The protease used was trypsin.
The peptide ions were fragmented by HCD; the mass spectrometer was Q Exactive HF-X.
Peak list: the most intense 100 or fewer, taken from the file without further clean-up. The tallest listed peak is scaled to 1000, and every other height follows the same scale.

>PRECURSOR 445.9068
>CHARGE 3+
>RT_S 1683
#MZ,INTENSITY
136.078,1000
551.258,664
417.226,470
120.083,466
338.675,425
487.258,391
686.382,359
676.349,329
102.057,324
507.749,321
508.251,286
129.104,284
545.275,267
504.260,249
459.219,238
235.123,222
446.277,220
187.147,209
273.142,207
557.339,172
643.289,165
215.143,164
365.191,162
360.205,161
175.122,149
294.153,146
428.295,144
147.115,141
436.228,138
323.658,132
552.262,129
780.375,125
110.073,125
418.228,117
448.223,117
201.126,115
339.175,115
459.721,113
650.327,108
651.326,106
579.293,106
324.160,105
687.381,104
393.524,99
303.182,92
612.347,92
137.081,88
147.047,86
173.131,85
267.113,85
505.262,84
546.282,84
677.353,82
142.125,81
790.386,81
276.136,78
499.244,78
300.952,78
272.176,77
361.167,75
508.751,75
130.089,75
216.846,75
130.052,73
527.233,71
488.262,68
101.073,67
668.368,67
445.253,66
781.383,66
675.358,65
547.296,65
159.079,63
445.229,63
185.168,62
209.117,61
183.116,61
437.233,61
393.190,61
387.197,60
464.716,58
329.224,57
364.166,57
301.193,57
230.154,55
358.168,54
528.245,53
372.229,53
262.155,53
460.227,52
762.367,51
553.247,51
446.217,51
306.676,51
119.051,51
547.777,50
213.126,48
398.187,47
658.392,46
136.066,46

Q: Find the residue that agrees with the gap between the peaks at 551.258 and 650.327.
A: Observed difference: 99.069. Matching residue: valine (V). Residue mass: 99.068.

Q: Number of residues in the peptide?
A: The peptide is 12 residues long.

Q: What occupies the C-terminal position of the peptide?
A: K (lysine).

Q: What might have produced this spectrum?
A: KVTVEEVN[Deamidated]AAM[Oxidation]K (confidence 0.99)

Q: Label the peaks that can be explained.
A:
- imm E, 102.057
- y1-H2O, 129.104
- y1-NH3, 130.089
- y1, 147.115
- y2-CH4SO, 230.154
- y5++, 276.136
- y2, 294.153
- y3-CH4SO, 301.193
- b3, 329.224
- y3, 365.191
- y4-CH4SO, 372.229
- b4, 428.295
- y4, 436.228
- y4 isotope, 437.233
- y5-CH4SO, 487.258
- y5-CH4SO isotope, 488.262
- y5, 551.258
- y5 isotope, 552.262
- b5, 557.339
- y6, 650.327
- a6, 658.392
- b6-H2O, 668.368
- b6, 686.382
- b6 isotope, 687.381